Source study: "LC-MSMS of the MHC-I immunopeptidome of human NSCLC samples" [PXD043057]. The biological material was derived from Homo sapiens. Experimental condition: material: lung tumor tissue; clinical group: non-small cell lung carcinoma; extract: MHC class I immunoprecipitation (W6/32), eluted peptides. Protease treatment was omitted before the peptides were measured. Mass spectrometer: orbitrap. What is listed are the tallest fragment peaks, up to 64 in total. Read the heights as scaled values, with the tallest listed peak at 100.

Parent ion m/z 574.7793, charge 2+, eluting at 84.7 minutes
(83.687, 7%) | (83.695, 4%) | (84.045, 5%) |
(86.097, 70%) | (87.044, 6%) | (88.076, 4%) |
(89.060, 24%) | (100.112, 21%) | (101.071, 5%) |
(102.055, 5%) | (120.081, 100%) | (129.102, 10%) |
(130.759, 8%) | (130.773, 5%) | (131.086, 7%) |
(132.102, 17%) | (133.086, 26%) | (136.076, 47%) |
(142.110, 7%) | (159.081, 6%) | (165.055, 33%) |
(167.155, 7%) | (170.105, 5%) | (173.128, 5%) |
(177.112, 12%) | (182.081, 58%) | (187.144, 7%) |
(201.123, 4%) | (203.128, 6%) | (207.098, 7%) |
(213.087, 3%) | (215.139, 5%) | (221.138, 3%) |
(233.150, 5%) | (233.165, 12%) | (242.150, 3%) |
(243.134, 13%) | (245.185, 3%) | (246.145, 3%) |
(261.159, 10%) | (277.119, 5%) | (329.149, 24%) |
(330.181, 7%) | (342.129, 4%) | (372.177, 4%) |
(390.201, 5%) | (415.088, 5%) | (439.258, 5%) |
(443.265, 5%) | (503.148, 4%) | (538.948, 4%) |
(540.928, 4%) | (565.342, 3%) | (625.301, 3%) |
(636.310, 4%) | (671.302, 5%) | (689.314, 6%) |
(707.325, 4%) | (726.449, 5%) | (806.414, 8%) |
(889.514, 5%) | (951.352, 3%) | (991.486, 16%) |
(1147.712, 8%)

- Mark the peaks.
  182.081  y_1 +Y
329.149  y_2 +F
261.159  b_2 +FL
390.201  b_3 +E
707.325  b_6 +ETS
689.314  b_6-H2O
233.165  a_2
173.128  int(SL-CO)
201.123  int(SL)
215.139  int(LE-CO)
243.134  int(LE)
372.177  int(LEE)
84.045  immonium E-H2O
86.097  immonium L/I
102.055  immonium E
120.081  immonium F
136.076  immonium Y

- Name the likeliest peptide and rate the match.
  FLEETSLFY (99%)

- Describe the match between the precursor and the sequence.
  Since the calculated m/z is 574.7791, the error works out to +0.3 ppm.

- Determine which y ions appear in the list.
  y1 and y2.